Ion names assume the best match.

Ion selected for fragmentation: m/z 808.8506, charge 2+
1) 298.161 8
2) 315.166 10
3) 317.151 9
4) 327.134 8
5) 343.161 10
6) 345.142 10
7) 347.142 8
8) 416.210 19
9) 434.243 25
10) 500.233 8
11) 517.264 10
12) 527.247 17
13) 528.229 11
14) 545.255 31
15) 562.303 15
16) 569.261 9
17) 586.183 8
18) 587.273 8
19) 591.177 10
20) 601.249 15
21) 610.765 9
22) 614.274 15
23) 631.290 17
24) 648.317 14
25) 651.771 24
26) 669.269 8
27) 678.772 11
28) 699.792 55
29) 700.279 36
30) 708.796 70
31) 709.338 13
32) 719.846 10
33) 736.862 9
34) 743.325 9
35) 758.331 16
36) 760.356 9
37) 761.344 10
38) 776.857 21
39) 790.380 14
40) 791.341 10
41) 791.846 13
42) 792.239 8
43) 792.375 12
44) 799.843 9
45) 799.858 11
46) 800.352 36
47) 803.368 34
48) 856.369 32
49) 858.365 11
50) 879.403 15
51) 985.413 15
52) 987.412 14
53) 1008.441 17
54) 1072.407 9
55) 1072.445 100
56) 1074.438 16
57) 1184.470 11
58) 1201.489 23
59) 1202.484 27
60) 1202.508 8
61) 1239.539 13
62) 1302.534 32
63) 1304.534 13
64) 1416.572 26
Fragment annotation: 434.24 -> y3+, 562.30 -> y4+, 709.34 -> y5+, 856.37 -> y6+, 985.41 -> y7+, 1072.45 -> y8+, 1201.49 -> y9+, 601.25 -> y9++, 1302.53 -> y10+, 651.77 -> y10++, 1416.57 -> y11+, 708.80 -> y11++, 758.33 -> y12++, 315.17 -> b3+, 416.21 -> b4+, 545.26 -> b5+, 792.38 -> y6-CH4SO+, 1008.44 -> y8-CH4SO+, 1184.47 -> y9-NH3+, 699.79 -> y11-H2O++, 700.28 -> y11-NH3++, 527.25 -> b5-H2O+, 528.23 -> b5-NH3+, 614.27 -> b6-H2O+, 743.33 -> b7-H2O+, 517.26 -> a5+, 776.86 -> p-CH4SO++, 799.84 -> p-H2O++, 345.14 -> internal-NTE, 1202.48 -> y9+ 13C
Potential peptides:
1) TVNTESEM[+15.9949]M[+15.9949]QC[+71.0371]LK (99%)
Bond coverage: 10 of 12; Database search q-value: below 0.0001; From protein: Kinesin-like protein KIF21A (KIF21A, Q7Z4S6); Position in protein: 194-206; Organism: Homo sapiens; Residues whose order the peaks leave open: C11-K13

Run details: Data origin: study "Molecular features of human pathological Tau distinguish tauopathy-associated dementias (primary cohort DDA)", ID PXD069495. Organism(s): Homo sapiens. Sample details: material: cerebral cortex; clinical group: chronic traumatic encephalopathy; extract: sarkosyl-insoluble fraction. Peptides were generated by digestion with trypsin. Source instrument: timsTOF Pro.